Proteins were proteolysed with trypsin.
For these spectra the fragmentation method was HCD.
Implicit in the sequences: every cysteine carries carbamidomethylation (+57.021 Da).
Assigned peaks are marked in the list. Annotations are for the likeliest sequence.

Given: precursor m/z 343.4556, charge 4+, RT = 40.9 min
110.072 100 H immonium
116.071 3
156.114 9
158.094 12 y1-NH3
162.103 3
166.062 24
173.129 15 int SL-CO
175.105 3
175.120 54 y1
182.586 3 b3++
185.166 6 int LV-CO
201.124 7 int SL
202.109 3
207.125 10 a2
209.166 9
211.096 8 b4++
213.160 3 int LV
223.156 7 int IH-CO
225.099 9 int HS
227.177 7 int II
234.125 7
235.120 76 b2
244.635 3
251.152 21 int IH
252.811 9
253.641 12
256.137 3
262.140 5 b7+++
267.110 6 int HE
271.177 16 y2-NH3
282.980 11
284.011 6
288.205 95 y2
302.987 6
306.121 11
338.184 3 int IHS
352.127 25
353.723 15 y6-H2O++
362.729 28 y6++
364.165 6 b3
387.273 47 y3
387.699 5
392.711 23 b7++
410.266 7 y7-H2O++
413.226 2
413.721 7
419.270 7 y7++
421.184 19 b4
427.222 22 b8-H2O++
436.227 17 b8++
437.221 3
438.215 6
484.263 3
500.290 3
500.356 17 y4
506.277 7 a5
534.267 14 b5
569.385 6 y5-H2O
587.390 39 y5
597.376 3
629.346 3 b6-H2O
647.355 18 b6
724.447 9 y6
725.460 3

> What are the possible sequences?
PHEGIIHSLVLR
Match confidence: 0.99
Next best: none found

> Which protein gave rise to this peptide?
FHF complex subunit HOOK-interacting protein 2B (FHIP2B, Q86V87), residues 463 to 474.

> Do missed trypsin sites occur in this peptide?
There are none.

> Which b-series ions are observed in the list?
b2, b3, b4, b5, b6, b7 and b8.

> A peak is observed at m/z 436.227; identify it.
m/z 436.227 corresponds to b8++, i.e. the first 8 residues (PHEGIIHS), charge 2+.